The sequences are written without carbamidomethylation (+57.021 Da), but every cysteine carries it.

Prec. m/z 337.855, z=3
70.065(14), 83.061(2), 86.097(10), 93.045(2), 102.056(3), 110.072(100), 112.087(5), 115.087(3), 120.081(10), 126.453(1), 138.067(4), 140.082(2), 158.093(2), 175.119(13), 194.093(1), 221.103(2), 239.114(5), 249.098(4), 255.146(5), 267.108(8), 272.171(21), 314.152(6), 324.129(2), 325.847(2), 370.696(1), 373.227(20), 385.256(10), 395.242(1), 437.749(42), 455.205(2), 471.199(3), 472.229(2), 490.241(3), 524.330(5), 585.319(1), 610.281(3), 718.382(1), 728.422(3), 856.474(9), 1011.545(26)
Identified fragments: {"imm. P": 70.065, "imm. L/I": 86.097, "imm. E": 102.056, "imm. H": 110.072, "imm. R-NH3": 112.087, "imm. F": 120.081, "y1-NH3": 158.093, "y1": 175.119, "a2": 239.114, "b2-H2O": 249.098, "y2-NH3": 255.146, "b2": 267.108, "y2": 272.171, "b5^2": 314.152, "b3": 324.129, "b6^2": 370.696, "y6^2": 373.227, "y3": 385.256, "y7^2": 437.749, "b4": 471.199, "int(EGFR)": 490.241, "y4-NH3": 524.330, "y6-NH3": 728.422, "y7-H2O": 856.474, "parent": 1011.545}
Proposed peptides:
1. HEGFRIPR - 0.99
Modifications: none | Monoisotopic mass: 1010.5410 Da | Intensity explained: 92% | Cleavages seen: 7 of 7 | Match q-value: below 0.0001 | Taxon: Sordaria macrospora | Observed mass: 1010.543 Da

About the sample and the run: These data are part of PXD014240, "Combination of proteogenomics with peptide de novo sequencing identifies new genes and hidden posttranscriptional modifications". The sample was taken from Sordaria macrospora. Recorded for this sample: strain: R19027 (wild type); genotype: wild type; genome: PRJNA391581; material: mycelium; time: 7 days; medium: BMM liquid medium; method: trypsin digestion, pH 8. Proteins were digested with trypsin.